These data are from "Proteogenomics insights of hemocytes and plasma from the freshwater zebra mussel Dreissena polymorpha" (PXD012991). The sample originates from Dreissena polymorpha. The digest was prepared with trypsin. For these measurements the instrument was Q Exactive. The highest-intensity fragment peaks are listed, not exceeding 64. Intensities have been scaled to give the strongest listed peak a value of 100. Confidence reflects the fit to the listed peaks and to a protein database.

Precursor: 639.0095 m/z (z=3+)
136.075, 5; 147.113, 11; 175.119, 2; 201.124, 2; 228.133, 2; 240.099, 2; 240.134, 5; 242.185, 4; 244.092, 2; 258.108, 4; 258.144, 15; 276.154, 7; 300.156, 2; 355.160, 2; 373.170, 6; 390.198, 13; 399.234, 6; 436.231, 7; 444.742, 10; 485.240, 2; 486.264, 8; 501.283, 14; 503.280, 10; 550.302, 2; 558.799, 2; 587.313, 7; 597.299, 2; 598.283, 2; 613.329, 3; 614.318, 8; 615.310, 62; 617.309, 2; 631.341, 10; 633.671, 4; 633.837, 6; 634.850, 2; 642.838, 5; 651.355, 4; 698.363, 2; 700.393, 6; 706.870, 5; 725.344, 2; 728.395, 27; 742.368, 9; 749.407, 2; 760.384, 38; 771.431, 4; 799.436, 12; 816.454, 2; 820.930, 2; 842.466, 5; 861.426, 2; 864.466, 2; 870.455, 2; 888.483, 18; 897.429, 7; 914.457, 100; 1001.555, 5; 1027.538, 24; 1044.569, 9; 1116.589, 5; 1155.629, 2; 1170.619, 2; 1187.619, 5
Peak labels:
mz,ion
147.113,y1
276.154,y2
390.198,y3
503.280,y4
631.341,y5
760.384,y6
888.483,y7
444.742,y7 2+
1001.555,y8
501.283,y8 2+
1116.589,y9
558.799,y9 2+
1187.619,y10
399.234,b3
486.264,b4
615.310,b5
728.395,b6
799.436,b7
914.457,b8
1027.538,b9
1155.629,b10
642.838,b11 2+
706.870,b12 2+
258.144,y2-H2O
373.170,y3-NH3
613.329,y5-H2O
614.318,y5-NH3
742.368,y6-H2O
870.455,y7-H2O
436.231,y7-NH3 2+
597.299,b5-H2O
598.283,b5-NH3
897.429,b8-NH3
633.837,b11-H2O 2+
698.363,b12-NH3 2+
587.313,a5
700.393,a6
771.431,a7
228.133,internal LN
240.099,internal EQ-H2O
242.185,internal LK
244.092,internal NE
258.108,internal EQ
300.156,internal IAD
Hits: {"RLESEIADLKEQLNEK": "99%"}
Mass error: +0.4 ppm | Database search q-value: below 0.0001 | Protein match: Myosin motor domain-containing protein (DPMN_026642, A0A9D4RDQ0) | Protein's organism: Dreissena polymorpha | Precursor neutral mass: 1914.007 Da